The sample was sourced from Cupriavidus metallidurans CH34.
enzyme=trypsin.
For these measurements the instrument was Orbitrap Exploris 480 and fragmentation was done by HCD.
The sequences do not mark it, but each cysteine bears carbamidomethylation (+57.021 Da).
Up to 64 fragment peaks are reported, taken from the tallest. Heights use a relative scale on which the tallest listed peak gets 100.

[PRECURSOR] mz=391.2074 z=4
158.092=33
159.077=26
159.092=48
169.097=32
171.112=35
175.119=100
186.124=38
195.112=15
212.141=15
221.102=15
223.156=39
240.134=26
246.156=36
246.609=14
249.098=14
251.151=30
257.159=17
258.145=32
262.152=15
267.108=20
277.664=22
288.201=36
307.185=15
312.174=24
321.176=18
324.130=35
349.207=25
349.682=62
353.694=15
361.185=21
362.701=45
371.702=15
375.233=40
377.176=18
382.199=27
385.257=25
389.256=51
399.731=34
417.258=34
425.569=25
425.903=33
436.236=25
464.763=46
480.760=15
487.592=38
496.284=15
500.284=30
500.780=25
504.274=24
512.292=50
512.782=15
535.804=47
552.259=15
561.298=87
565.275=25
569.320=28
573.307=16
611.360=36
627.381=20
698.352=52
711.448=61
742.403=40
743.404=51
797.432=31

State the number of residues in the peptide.
A total of 14 residues.

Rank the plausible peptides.
TGEHLQVVHGDITR (0.99)

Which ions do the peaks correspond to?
{"175.119": "y1", "389.256": "y3", "504.274": "y4", "561.298": "y5", "698.352": "y6", "349.682": "y6 2+", "797.432": "y7", "512.782": "y9 2+", "569.320": "y10 2+", "425.569": "y11 3+", "487.592": "y13 3+", "159.077": "b2", "158.092": "y1-NH3", "186.124": "y3-H2O 2+", "324.130": "internal GEH", "425.903": "y11 3+ isotope"}